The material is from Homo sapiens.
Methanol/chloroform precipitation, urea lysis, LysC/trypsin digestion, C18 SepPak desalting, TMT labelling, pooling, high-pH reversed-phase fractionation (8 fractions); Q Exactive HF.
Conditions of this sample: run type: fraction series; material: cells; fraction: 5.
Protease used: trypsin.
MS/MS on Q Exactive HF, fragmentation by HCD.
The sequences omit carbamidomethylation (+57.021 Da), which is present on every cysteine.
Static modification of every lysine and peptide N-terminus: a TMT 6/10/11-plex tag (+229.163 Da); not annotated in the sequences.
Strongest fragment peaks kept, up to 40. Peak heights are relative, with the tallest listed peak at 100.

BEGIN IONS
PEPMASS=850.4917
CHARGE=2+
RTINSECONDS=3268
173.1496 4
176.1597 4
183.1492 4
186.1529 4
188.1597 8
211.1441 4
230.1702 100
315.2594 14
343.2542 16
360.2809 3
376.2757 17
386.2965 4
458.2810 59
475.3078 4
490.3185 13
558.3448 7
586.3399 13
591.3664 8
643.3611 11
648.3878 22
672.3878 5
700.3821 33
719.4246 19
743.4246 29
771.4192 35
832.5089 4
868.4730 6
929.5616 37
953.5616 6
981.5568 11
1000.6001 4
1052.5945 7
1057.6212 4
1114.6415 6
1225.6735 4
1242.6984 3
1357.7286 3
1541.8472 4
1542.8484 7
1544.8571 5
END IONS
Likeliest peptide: LDQGGAPLAGTNK (0.99)
Mods: only the fixed ones | Mass error: +1.1 ppm | Intensity explained: 91% | Bond coverage: 12 of 12 | Protein match: Fructose-bisphosphate aldolase B (ALDOB, P05062) | Location: 109-121 | Protein's organism: Homo sapiens | Stretches of unproven order: none
Marked peaks:
ion	m/z
y1	376.2757
y2	490.3185
y3	591.3664
y4	648.3878
y5	719.4246
y6	832.5089
y7	929.5616
y8	1000.6001
y9	1057.6212
y10	1114.6415
y11	1242.6984
y12	1357.7286
b1	343.2542
b2	458.2810
b3	586.3399
b4	643.3611
b5	700.3821
b6	771.4192
b7	868.4730
b8	981.5568
b9	1052.5945
y11-NH3	1225.6735
a1	315.2594
a3	558.3448
a5	672.3878
a6	743.4246
a8	953.5616
internal PL-CO	183.1492
internal PL	211.1441
intact tag	230.1702